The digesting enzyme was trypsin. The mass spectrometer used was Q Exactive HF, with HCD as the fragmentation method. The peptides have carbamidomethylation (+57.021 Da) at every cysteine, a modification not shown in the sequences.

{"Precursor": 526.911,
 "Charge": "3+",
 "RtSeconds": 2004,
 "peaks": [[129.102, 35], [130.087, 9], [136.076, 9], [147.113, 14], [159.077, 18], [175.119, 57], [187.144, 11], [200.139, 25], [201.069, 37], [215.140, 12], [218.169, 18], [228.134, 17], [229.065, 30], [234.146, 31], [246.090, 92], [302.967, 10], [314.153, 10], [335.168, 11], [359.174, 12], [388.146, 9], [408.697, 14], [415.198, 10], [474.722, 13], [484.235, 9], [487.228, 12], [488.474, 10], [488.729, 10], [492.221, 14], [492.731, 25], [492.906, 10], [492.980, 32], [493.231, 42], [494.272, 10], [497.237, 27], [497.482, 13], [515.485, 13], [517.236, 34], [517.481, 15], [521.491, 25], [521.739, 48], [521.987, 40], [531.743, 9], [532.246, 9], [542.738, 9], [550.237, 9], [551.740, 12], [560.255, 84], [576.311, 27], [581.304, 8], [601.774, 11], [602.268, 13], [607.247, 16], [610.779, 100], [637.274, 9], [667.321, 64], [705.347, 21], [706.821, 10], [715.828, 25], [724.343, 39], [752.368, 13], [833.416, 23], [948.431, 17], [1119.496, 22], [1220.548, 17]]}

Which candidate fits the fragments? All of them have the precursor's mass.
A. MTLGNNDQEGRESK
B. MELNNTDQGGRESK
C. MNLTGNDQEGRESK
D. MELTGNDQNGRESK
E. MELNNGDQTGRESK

The answer is C.

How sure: near certain
Annotated peaks:
y11^2+: 610.779
b2: 246.090
y10^2+: 560.255
y12^2+: 667.321
y13^2+: 724.343
y1-H2O: 129.102
y2: 234.146
b2-NH3: 229.065
y5: 576.311
int NL-CO: 200.139
y13-NH3^2+: 715.828
y7: 833.416
y10: 1119.496
y6: 705.347
int TG: 159.077
y8: 948.431
y11: 1220.548
int NL: 228.134
y7-NH3^2+: 408.697
y1: 147.113
y8^2+: 474.722
y11-NH3^2+: 602.268
int LT: 215.140
b3: 359.174
y10-NH3^2+: 551.740
int LT-CO: 187.144
y11-H2O^2+: 601.774
y1-NH3: 130.087
y9^2+ isotope: 532.246
y9^2+: 531.743
int TGND: 388.146